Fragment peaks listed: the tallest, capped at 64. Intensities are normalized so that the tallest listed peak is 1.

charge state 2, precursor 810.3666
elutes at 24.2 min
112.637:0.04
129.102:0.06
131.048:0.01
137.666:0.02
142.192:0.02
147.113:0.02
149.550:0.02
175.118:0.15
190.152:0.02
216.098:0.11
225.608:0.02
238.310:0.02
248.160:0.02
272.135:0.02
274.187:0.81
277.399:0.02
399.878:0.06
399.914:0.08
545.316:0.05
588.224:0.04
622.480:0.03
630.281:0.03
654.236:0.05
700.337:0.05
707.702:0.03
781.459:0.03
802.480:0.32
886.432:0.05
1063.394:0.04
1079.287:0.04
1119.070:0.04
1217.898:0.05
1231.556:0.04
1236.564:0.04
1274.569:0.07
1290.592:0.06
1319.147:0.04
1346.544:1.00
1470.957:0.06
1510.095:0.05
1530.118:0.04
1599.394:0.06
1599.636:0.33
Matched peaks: 175.118: y1 | 216.098: internal-NT | 272.135: internal-DR | 274.187: y2 | 545.316: y4 | 588.224: b6 | 700.337: y6-NH3 | 886.432: y8-NH3 | 1346.544: b13
Proposed sequence: [-17.0265]-QSSSNTESVGDRDVR
Estimated confidence: 90%
PTMs: cyclisation to pyroglutamate on the N-terminus; Precursor error: +0.2 ppm; Bonds covered: 4 of 14; Organism: Schistosoma mansoni; Precursor neutral mass: 1618.719 Da; Stretches of unproven order: Q1-T6, E7-D11, R12-D13

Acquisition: This sample is of Schistosoma mansoni origin. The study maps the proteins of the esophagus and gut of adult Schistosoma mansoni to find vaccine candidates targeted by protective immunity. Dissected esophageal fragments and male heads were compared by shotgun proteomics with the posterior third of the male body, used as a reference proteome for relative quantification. The protein sample was treated with trypsin for digestion.